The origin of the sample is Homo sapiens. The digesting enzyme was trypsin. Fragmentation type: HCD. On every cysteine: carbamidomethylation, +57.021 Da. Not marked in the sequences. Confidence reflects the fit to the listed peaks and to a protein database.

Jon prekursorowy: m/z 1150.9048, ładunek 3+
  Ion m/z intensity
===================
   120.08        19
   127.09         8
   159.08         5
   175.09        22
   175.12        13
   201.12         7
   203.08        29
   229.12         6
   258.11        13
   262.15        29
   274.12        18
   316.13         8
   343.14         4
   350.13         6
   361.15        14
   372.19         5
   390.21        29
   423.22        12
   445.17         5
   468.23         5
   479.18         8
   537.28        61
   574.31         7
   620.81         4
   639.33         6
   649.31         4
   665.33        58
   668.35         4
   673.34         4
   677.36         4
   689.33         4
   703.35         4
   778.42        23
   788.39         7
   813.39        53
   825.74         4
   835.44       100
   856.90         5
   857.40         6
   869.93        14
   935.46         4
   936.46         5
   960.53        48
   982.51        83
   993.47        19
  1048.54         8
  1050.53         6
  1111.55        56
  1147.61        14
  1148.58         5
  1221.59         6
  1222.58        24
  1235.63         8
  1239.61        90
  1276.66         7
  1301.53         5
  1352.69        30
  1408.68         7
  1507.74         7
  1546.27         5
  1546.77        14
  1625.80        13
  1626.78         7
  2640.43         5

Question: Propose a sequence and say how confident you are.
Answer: AMASPPLDEHVFLVESFDLIQEFGLQFQSR
Reliability: 99%
Close rivals: none

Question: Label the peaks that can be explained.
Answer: y(7) at 835.44, y(10) at 1239.61, y(8) at 982.51, y(4) at 537.28, y(5) at 665.33, y(9) at 1111.55, y(11) at 1352.69, b(2) at 203.08, y(3) at 390.21, y(2) at 262.15, y(10)-NH3 at 1222.58, y(6) at 778.42, a(2) at 175.09, Imm-F at 120.08, b(18)++ at 993.47, b(3) at 274.12, b(4) at 361.15, internal QE at 258.11, y(1) at 175.12, internal PPLD at 423.22, internal ESFD at 479.18, b(13) at 1408.68, internal LD-CO at 201.12, b(14) at 1507.74, y(10)-H2O at 1221.59, internal LD at 229.12, internal SFD at 350.13, internal AS at 159.08, b(4)-H2O at 343.14, b(7) at 668.35

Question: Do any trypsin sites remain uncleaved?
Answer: Count: 0.

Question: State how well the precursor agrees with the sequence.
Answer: The calculated m/z equals 1150.9061; accordingly, the error equals -1.2 ppm.